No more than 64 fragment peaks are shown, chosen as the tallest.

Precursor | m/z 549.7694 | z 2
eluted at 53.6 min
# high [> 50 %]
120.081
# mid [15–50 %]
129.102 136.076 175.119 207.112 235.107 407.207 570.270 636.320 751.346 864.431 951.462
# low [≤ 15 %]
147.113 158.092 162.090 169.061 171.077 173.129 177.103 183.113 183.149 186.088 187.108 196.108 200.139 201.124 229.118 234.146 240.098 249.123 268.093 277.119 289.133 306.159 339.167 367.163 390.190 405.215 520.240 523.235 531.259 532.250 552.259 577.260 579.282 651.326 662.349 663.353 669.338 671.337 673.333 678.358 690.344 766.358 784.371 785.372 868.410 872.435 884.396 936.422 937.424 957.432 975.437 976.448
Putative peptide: FSIDLDSSSK
ID confidence: high
Runners-up: none
Molecular formula: C47H75N11O19
Calculated monoisotopic mass: 1097.5241 Da
Cleavages seen: 7 of 9
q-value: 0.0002
Observed mass: 1097.524 Da
Order taken from the database: D6-S8
Annotation: imm. F at 120.081, y1-18 at 129.102, y1 at 147.113, int SI-28 at 173.129, int SI-18 at 183.113, int SI at 201.124, a2 at 207.112, int ID at 229.118, y2 at 234.146, b2 at 235.107, y5 at 523.235, y6 at 636.320, y7 at 751.346, y8 at 864.431, y9 at 951.462

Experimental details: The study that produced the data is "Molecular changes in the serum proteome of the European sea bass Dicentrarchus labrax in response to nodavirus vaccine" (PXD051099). Sampled organism(s): Dicentrarchus labrax. Sample conditions: material: blood serum. The proteins underwent trypsin digestion. The instrument in this experiment was Orbitrap Exploris 480.